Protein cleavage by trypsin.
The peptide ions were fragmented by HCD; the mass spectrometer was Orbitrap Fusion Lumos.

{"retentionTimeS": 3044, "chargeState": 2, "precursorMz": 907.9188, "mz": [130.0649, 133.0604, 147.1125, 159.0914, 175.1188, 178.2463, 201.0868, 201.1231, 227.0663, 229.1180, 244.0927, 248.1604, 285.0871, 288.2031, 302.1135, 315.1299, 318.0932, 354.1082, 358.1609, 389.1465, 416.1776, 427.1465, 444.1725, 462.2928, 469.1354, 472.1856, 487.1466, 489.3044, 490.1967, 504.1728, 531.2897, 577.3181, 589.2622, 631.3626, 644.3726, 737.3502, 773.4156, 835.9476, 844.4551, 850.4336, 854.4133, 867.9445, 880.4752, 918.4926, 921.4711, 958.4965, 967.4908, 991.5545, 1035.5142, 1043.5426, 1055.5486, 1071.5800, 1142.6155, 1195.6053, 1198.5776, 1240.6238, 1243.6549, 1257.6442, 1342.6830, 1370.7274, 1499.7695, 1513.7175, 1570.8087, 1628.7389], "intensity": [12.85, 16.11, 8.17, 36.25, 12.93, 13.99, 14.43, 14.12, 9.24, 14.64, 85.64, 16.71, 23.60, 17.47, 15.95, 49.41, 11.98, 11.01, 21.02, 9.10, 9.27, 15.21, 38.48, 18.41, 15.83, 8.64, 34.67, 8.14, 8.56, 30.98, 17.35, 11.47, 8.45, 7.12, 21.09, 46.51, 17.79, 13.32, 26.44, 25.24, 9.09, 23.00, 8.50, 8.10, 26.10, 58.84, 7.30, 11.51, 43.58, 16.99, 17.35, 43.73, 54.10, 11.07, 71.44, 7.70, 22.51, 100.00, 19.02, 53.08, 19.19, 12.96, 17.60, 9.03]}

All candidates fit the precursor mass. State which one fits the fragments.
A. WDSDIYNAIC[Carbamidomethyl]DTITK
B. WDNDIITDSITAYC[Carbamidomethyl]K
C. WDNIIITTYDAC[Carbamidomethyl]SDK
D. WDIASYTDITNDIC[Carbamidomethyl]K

Choose A, WDSDIYNAIC[Carbamidomethyl]DTITK.

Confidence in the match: 99%
Fragment assignments: {"y1": 147.1125, "y2": 248.1604, "y4": 462.2928, "y5": 577.3181, "y6": 737.3502, "y7": 850.4336, "y8": 921.4711, "y9": 1035.5142, "y10": 1198.5776, "y13": 1513.7175, "y14": 1628.7389, "b2": 302.1135, "b3": 389.1465, "b4": 504.1728, "DSD internal": 318.0932, "IC[Carbamidomethyl]DT internal": 490.1967, "imm(W)": 159.0914}